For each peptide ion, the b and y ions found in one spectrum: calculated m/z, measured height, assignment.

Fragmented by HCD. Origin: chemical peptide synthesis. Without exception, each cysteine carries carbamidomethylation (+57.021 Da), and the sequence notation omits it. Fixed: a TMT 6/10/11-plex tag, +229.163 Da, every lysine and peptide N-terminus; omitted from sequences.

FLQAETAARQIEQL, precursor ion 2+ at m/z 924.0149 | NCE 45
132.102 (0.04) (y1)
260.160 (0.03) (y2)
377.239 (1.00) (b1)
490.323 (0.39) (b2)
609.346 (0.04) (b9(2+))
615.328 (0.02) (y11(2+))
618.381 (0.51) (b3)
689.418 (0.23) (b4)
786.447 (0.02) (y6)
818.461 (0.28) (b5)
857.484 (0.03) (y7)
858.468 (0.01) (b13(2+))
919.509 (0.12) (b6)
928.521 (0.03) (y8)
990.546 (0.08) (b7)
1029.569 (0.06) (y9)
1061.583 (0.05) (b8)
1158.611 (0.02) (y10)
1229.648 (0.04) (y11)
1357.707 (0.06) (y12)
1470.791 (0.02) (y13)

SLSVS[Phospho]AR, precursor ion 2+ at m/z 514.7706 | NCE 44
175.119 (1.00) (y1)
246.156 (0.10) (y2)
317.202 (0.19) (b1)
430.286 (0.15) (b2)
517.318 (0.25) (b3)
616.387 (0.04) (b4)

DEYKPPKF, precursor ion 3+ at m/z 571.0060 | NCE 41
345.197 (0.22) (b1)
359.228 (0.01) (y4(2+))
474.240 (0.29) (b2)
497.784 (0.20) (b4(2+))
523.344 (0.11) (y2)
537.857 (0.03) (y5(2+))
546.310 (0.03) (b5(2+))
619.389 (0.06) (y6(2+))
620.397 (0.35) (y3)
637.303 (0.19) (b3)
683.910 (0.07) (y7(2+))
717.450 (1.00) (y4)
994.561 (0.06) (b4)